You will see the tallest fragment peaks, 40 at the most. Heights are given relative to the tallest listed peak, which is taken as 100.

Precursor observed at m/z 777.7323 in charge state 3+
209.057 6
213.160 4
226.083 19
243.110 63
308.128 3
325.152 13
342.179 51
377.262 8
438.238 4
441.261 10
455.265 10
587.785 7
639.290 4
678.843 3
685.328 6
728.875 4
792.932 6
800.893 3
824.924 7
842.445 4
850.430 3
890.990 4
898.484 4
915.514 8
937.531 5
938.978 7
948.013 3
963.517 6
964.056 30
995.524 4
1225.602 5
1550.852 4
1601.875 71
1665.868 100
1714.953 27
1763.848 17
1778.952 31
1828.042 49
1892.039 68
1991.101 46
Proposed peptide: NQVIIPLVLS[Phospho]PDR[Label:13C(6)]DEDLM[Oxidation]R[Label:13C(6)]
Conf.: 0.90
PTMs: phosphorylation on S10, a heavy SILAC label on R13, oxidation on M18 and a heavy SILAC label on R19 | Formula: C84[13C]12H164N27O35PS | Monoisotopic mass: 2330.1744 Da | Error: +0.3 ppm | Intensity explained: 66% | Bond coverage: 7 of 18 | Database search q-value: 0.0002 | From protein: Mediator of RNA polymerase II transcription subunit 8 (MED8, Q96G25) | Position in protein: 73-91 | Species: Homo sapiens
Fragment annotation: 213.160 int(VI); 226.083 b2-NH3; 243.110 b2; 325.152 b3-NH3; 342.179 b3; 377.262 y3-CH4SO; 438.238 b4-NH3; 441.261 y3; 455.265 b4; 587.785 y9(2+); 678.843 y11-H3PO4(2+); 685.328 y5; 898.484 y7-CH4SO; 938.978 y15(2+); 963.517 y16-CH4SO(2+); 995.524 y16(2+); 1665.868 y14-H3PO4; 1763.848 y14; 1778.952 y15-H3PO4; 1892.039 y16-H3PO4; 1991.101 y17-H3PO4

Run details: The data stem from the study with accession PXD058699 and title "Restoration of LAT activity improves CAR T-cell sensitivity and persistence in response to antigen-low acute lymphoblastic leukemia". Biological source: Homo sapiens. The proteins had been digested by trypsin. The peptides were measured on Q Exactive HF-X. Charge deconvolution was applied to those fragments whose charge was readable.